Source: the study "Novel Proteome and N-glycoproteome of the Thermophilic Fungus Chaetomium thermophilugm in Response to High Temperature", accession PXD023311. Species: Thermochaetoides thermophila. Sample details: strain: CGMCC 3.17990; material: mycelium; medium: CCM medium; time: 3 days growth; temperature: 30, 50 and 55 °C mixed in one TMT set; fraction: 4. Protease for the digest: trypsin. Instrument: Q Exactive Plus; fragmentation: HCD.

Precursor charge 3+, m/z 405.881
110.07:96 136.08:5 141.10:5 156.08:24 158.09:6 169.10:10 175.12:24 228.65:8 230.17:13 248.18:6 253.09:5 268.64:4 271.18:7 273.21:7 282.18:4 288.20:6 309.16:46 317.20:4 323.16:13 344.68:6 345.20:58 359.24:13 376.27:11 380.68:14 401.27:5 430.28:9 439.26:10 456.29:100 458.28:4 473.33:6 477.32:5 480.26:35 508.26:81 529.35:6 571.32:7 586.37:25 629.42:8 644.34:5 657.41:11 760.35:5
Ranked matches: {"[TMT6plex]-DYHDPALR": 0.99}
Modifications: a TMT 6/10/11-plex tag on the N-terminus; Chemical formula: C51[13C]4H83N14[15N]O16; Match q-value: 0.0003; Neutral mass: 1214.621 Da; Order not fixed by the main ion series: none
Matched peaks:
- H immonium, 110.07
- Y immonium, 136.08
- int. PA-CO, 141.10
- y(1)-NH3, 158.09
- int. PA, 169.10
- y(1), 175.12
- y(4)^2, 228.65
- cleaved tag, 230.17
- int. HD, 253.09
- y(2)-NH3, 271.18
- int. PAL, 282.18
- y(2), 288.20
- a(1), 317.20
- b(3)^2, 323.16
- b(1), 345.20
- y(3), 359.24
- b(4)^2, 380.68
- y(4)-NH3, 439.26
- y(4), 456.29
- a(2), 480.26
- b(2), 508.26
- y(5), 571.32
- b(4), 760.35